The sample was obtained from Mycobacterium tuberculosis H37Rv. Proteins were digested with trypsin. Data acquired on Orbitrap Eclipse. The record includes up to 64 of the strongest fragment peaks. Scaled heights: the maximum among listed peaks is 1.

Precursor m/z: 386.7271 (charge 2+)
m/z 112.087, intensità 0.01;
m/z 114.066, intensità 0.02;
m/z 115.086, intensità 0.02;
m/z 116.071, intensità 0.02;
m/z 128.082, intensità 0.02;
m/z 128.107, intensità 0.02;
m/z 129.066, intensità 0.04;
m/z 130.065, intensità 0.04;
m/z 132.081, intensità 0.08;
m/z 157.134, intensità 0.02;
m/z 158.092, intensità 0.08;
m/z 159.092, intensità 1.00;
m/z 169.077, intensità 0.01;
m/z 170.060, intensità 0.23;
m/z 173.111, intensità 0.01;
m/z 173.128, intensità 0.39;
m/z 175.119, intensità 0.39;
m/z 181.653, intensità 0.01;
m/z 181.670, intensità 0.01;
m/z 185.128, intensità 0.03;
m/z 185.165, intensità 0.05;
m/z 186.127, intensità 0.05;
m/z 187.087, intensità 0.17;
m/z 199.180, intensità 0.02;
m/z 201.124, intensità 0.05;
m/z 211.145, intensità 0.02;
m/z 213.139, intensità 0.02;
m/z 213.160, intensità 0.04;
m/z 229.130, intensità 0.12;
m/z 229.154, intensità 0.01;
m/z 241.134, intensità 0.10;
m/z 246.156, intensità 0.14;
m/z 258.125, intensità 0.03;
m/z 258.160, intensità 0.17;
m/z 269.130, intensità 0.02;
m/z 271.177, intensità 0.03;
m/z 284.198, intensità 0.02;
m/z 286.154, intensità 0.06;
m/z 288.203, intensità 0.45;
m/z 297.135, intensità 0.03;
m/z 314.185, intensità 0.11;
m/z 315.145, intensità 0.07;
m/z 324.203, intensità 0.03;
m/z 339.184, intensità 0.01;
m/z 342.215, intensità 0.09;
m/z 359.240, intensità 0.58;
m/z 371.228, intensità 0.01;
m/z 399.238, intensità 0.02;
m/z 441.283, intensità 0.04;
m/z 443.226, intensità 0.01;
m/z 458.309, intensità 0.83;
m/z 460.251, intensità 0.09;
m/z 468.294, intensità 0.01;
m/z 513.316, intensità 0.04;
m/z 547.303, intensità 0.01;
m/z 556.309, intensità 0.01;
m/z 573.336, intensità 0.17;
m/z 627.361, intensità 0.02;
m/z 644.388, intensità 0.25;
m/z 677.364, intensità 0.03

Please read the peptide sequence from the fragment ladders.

The neutral mass is 771.440 Da for the 2+ precursor at m/z 386.7271.

y ladder from the C-terminus, baseline water + proton = 19.018:
y1 175.119: +156.101 = R
y2 246.156: +71.037 = A
y3 359.240: +113.084 = L/I
y4 458.309: +99.069 = V
y5 644.388: +186.079 = W
Step from the last y ion to MH+: 128.06 = a gap consistent with Q, or A + G

For the b series, read from the N-terminus and start from a proton (1.007):
b? 129.066: +128.059 = a gap consistent with Q, or A + G
b? 315.145: +186.079 = W

The steps fix [128.059]WVLAR, where a mass stands for residues that they leave open. Mass does not tell L from I, so L stands for either.

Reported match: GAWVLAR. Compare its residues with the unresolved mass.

128.059: GA, 128.059 by calculation
Its calculated mass is 771.439 Da, and the precursor gives 771.440.

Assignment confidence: 99%
Annotation:
m/z 159.092: immonium W
m/z 458.309: y4
m/z 359.240: y3
m/z 175.119: y1
m/z 644.388: y5
m/z 258.160: int(WV-28)
m/z 246.156: y2
m/z 229.130: y2-17
m/z 314.185: y5-17^2
m/z 342.215: y3-17
m/z 158.092: y1-17
m/z 315.145: b3
m/z 286.154: int(WV)
m/z 185.165: int(VL-28)
m/z 213.160: int(VL)
m/z 129.066: b2
m/z 441.283: y4-17
m/z 185.128: int(LA)
m/z 297.135: b3-18
m/z 258.125: int(AW)
m/z 627.361: y5-17
m/z 157.134: int(LA-28)
m/z 399.238: int(WVL)
m/z 284.198: int(VLA)
m/z 112.087: immonium R-17